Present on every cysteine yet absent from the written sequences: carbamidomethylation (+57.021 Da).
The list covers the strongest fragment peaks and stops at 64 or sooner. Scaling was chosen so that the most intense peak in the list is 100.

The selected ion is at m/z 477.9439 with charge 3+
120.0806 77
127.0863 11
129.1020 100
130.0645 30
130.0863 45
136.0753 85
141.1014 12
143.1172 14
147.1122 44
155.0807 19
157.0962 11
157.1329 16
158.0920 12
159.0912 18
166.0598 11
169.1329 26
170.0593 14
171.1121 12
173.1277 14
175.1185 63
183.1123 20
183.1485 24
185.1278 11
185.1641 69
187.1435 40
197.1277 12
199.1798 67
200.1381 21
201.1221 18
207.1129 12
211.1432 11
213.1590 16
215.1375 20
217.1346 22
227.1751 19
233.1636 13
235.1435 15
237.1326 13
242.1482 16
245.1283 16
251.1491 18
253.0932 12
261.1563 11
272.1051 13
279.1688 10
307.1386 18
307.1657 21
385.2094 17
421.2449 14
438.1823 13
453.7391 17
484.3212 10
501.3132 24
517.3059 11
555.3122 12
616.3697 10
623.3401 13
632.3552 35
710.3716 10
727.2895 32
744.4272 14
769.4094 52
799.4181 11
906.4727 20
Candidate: LVTLVHHMGGVIR (99%)
Modified residues: none
Chemical formula: C64H110N20O15S
Intensity explained: 22%
Protein match: Protein ECT2 (Ect2, Q07139)
Protein positions: 195-207
Organism: Mus musculus
Observed mass: 1430.810 Da
Order not fixed by the main ion series: L1-V2, T3-V5, G9-I12
Peak annotations: [(175.1185, "y1"), (501.3132, "y5"), (632.3552, "y6"), (769.4094, "y7"), (385.2094, "y7++"), (906.4727, "y8"), (453.7391, "y8++"), (213.1590, "b2"), (158.0920, "y1-NH3"), (185.1641, "a2")]

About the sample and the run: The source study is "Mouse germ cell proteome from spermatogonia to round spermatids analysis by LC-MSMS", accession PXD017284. organism=Mus musculus. Sample details: material: male germ cells; fraction: fraction 5. The digesting enzyme was trypsin. Tandem mass spectra were obtained on Q Exactive HF by means of HCD fragmentation.